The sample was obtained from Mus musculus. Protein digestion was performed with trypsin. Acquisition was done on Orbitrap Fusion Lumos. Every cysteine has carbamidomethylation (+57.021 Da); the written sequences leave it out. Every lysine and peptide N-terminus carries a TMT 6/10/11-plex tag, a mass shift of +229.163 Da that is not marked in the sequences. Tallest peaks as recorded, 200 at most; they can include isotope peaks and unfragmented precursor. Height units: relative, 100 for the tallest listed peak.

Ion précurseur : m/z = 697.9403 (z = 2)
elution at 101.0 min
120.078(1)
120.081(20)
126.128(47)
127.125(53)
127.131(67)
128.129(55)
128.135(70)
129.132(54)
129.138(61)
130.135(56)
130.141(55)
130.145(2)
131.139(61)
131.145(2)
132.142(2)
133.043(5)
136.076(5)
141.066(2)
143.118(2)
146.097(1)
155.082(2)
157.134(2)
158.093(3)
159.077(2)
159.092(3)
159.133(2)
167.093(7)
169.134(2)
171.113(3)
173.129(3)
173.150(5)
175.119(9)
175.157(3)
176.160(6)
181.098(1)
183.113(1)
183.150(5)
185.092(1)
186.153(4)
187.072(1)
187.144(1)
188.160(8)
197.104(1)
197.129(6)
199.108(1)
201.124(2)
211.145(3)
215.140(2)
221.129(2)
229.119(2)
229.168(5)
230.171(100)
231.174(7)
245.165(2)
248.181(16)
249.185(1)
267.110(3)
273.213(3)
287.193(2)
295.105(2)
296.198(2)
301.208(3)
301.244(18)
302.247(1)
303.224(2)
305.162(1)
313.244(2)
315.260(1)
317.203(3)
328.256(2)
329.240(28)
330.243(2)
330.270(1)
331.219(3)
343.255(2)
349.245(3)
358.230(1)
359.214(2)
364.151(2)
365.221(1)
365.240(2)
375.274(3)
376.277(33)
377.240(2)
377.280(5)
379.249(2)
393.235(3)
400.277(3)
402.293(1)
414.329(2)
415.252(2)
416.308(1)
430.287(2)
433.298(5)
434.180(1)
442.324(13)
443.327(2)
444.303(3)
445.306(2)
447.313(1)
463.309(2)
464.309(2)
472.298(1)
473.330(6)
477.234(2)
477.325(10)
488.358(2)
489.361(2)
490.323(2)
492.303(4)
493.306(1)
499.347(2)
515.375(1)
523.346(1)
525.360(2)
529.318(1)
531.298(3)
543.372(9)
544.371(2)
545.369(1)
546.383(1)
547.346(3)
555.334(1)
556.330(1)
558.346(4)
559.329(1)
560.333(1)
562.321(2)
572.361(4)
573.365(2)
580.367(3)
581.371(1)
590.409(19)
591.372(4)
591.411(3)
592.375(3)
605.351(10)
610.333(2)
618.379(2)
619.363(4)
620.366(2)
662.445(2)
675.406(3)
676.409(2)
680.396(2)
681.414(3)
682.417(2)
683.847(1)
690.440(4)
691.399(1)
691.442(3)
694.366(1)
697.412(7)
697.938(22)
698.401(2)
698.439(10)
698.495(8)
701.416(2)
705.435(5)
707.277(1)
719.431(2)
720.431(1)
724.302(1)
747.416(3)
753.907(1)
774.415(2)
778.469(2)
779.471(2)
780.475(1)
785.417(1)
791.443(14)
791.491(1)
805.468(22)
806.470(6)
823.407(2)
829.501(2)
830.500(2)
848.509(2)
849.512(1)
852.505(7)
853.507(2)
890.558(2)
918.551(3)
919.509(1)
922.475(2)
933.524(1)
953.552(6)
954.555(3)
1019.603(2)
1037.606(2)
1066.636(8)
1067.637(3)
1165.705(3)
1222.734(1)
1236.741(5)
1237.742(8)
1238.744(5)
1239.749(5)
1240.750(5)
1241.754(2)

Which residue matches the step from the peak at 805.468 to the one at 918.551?
The gap amounts to 113.083; the matching residue is leucine or isoleucine (L/I) at residue mass 113.084.

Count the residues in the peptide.
8 residues long.

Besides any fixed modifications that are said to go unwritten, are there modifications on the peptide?
None to report.

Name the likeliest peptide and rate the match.
* VLTFDLTK | firm

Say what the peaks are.
- 376.28: y(1)
- 477.33: y(2)
- 590.41: y(3)
- 705.44: y(4)
- 852.51: y(5)
- 953.55: y(6)
- 1066.64: y(7)
- 329.24: b(1)
- 442.32: b(2)
- 543.37: b(3)
- 690.44: b(4)
- 805.47: b(5)
- 918.55: b(6)
- 1019.60: b(7)
- 525.36: b(3)-18
- 301.24: a(1)
- 414.33: a(2)
- 515.38: a(3)
- 662.45: a(4)
- 890.56: a(6)
- 697.94: prec^2+
- 364.15: internal-TFD
- 477.23: internal-LTFD
- 120.08: imm. F
- 230.17: tag ion
- 126.13: tag reporter
- 127.13: tag reporter
- 127.13: tag reporter
- 128.13: tag reporter
- 128.14: tag reporter
- 129.13: tag reporter
- 129.14: tag reporter
- 130.14: tag reporter
- 130.14: tag reporter
- 130.15: tag reporter
- 131.14: tag reporter
- 131.15: tag reporter
- 132.14: tag reporter isotope
- 231.17: tag ion isotope
- 302.25: a(1) isotope
- 330.24: b(1) isotope
- 377.28: y(1) isotope
- 443.33: b(2) isotope
- 544.37: b(3) isotope
- 591.41: y(3) isotope
- 691.44: b(4) isotope
- 698.44: prec^2+ isotope
- 806.47: b(5) isotope
- 853.51: y(5) isotope
- 954.56: y(6) isotope
- 1067.64: y(7) isotope
Another precursor seems to contribute: YVVVTGITPTPLGEGK, 3+, precursor 697.08. Ions: y(2) 433.30, b(2) 492.30, b(3) 591.37, y(4) 619.36, b(5) 791.49, y(6) 829.50, b(6) 848.51